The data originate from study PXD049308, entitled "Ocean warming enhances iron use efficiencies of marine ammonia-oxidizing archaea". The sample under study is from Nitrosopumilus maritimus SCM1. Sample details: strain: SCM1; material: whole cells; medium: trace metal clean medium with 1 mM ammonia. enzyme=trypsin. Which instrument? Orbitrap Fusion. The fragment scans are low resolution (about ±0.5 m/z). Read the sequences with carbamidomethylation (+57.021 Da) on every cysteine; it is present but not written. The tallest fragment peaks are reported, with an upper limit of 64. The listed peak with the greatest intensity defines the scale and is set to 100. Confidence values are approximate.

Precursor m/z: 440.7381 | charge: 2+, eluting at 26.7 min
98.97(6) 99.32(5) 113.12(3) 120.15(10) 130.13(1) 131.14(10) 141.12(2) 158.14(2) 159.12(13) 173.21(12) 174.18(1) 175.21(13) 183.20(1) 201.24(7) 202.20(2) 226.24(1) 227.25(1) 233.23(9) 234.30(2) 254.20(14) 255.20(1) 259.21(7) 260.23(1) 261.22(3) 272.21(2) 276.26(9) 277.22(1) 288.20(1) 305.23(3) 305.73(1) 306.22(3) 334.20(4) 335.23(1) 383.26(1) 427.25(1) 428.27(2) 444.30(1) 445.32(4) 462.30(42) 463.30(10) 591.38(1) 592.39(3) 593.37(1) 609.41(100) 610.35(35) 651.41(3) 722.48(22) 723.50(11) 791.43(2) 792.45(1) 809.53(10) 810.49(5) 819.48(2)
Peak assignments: 120.15 [immonium F], 131.14 [a2+], 141.12 [b2-H2O+], 175.21 [y1+], 254.20 [b3-H2O+], 259.21 [y2-NH3+], 276.26 [y2+], 305.23 [y4++], 445.32 [y3-NH3+], 462.30 [y3+], 463.30 [y3+ isotope], 592.39 [y4-NH3+], 593.37 [y4-NH3+ isotope], 609.41 [y4+], 610.35 [y4+ isotope], 722.48 [y5+], 723.50 [y5+ isotope], 809.53 [y6+], 810.49 [y6+ isotope]
Peptide matches:
  ASIFWTR - 0.99
Modified residues: none | Matched intensity: 76% | Backbone bonds with an ion: 6 of 6 | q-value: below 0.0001 | From protein: Uncharacterized protein (Nmar_1758, A9A3V4) | Location: 84-90 | Species: Nitrosopumilus maritimus | Neutral mass: 879.462 Da | Order not fixed by the main ion series: none